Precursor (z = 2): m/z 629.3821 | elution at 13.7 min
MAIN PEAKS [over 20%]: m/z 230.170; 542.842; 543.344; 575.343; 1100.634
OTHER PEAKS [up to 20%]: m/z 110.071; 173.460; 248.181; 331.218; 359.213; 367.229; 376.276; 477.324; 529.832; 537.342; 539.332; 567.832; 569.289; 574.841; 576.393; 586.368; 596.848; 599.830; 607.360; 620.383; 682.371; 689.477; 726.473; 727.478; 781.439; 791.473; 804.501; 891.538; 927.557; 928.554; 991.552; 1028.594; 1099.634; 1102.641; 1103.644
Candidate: [TMT6plex]-HSDLVTK[TMT6plex]
How sure: 99%
Elemental formula: C50[13C]8H98N12[15N]2O16; Monoisotopic mass: 1256.7494 Da; Error: +0.2 ppm; Cleavages seen: 6 of 6; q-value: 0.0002
Matched peaks:
110.07  Imm-H
230.17  whole tag
367.23  b1+
376.28  y1+
477.32  y2+
569.29  b3+
576.39  y3+
620.38  parent-H2O++
682.37  b4+
689.48  y4+
781.44  b5+
804.50  y5+
891.54  y6+

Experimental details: The sample was taken from Homo sapiens. The sample: material: sperm from semen; clinical group: normal. Proteolysis: trypsin. Which instrument and fragmentation? Orbitrap Fusion and HCD.